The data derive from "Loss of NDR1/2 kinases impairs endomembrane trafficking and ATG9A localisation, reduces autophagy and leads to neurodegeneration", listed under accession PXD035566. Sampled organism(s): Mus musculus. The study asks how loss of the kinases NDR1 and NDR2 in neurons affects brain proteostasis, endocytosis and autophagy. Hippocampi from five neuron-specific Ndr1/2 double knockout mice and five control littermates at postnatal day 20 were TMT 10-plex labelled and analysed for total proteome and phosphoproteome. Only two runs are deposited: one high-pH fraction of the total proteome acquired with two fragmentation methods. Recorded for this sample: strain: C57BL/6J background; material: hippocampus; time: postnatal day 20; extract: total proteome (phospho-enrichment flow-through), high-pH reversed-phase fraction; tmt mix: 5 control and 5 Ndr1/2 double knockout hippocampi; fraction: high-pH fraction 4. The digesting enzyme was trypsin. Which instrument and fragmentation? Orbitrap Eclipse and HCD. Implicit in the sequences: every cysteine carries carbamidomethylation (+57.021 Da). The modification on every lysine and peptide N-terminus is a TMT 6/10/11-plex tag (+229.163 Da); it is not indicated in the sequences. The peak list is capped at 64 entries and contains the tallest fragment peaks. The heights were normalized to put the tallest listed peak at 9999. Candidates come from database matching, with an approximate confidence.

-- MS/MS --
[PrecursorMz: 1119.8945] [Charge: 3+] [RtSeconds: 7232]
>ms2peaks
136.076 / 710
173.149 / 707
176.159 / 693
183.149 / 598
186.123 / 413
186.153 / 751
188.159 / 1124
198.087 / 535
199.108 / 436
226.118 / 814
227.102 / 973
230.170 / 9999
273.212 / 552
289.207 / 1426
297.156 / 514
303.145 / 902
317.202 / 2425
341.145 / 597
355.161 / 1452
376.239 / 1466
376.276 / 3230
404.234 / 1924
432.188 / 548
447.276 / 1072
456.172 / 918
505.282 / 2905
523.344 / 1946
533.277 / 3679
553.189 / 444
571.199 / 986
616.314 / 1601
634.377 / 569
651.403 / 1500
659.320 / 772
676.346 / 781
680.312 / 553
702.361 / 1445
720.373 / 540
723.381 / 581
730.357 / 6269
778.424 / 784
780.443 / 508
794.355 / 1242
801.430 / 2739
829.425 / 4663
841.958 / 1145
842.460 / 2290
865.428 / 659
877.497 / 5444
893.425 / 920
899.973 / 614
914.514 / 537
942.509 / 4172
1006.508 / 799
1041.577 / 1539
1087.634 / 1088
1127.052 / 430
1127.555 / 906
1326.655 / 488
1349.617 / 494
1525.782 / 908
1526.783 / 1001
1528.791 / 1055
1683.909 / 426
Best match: SSEM[Oxidation]NVLVPQDDDYREFPIPEQFK, 99%
Molecular formula: C144[13C]8H231N33[15N]2O48S
Monoisotopic mass: 3356.6641 Da
Precursor mass error: -0.7 ppm
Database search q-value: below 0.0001
Protein match: Adenylyl cyclase-associated protein 2 (Cap2, Q9CYT6)
Residues: 436-459
Species: Mus musculus
Observed mass: 3356.662 Da
Residues the ladder does not order: P9-D13, Y14-F17, P18-I19
Labelled peaks: y1 at 376.28, y2 at 523.34, y3 at 651.40, y4 at 780.44, y5 at 877.50, y7 at 1087.63, y11^2+ at 841.96, y16^2+ at 1127.05, b1 at 317.20, b2 at 404.23, b3 at 533.28, b4 at 680.31, b5 at 794.36, b6 at 893.43, b7 at 1006.51, y3-NH3 at 634.38, b4-CH4SO at 616.31, b5-CH4SO at 730.36, b6-CH4SO at 829.43, b7-CH4SO at 942.51, b8-CH4SO at 1041.58, a1 at 289.21, a2 at 376.24, a3 at 505.28, a6 at 865.43, int PQD at 341.15, int PEQ at 355.16, int PQDD at 456.17, int PQDDD at 571.20, immonium Y at 136.08, intact tag at 230.17, y11^2+ M+1 at 842.46, y16^2+ M+1 at 1127.56